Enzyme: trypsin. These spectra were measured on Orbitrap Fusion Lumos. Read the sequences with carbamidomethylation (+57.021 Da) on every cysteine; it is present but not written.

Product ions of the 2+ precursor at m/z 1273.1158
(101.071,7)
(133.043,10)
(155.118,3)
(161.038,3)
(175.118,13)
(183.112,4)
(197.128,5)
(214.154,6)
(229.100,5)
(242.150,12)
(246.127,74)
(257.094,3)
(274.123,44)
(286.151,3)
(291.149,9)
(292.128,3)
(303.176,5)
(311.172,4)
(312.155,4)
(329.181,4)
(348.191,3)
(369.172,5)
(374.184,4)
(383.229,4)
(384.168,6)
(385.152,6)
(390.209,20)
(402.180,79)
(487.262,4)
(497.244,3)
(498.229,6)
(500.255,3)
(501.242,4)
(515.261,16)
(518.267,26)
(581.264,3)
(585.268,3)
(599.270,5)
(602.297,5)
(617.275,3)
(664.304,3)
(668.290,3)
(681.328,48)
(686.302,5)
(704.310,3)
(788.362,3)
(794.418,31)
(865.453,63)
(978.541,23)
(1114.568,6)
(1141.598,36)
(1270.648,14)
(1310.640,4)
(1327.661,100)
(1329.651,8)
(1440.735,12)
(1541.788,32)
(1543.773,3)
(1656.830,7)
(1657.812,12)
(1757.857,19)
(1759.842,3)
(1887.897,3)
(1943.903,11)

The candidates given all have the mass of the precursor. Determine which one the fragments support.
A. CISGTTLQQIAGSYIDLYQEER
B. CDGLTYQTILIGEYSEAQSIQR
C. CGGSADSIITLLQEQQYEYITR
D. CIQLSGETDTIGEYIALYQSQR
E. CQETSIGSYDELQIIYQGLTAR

Answer: D

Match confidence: 99%
Assignments: 175.118 y(1); 303.176 y(2); 390.209 y(3); 518.267 y(4); 681.328 y(5); 794.418 y(6); 865.453 y(7); 978.541 y(8); 1141.598 y(9); 1270.648 y(10); 1327.661 y(11); 1440.735 y(12); 1541.788 y(13); 1656.830 y(14); 1757.857 y(15); 1943.903 y(17); 274.123 b(2); 402.180 b(3); 515.261 b(4); 602.297 b(5); 788.362 b(7); 286.151 y(2)-NH3; 500.255 y(4)-H2O; 501.242 y(4)-NH3; 664.304 y(5)-NH3; 1310.640 y(11)-NH3; 384.168 b(3)-H2O; 385.152 b(3)-NH3; 498.229 b(4)-NH3; 585.268 b(5)-NH3; 133.043 a(1); 246.127 a(2); 374.184 a(3); 214.154 internal-IQ-CO; 242.150 internal-IQ; 292.128 internal-YQ; 311.172 internal-QLS-H2O; 329.181 internal-QLS; 348.191 internal-YIA; 101.071 immonium Q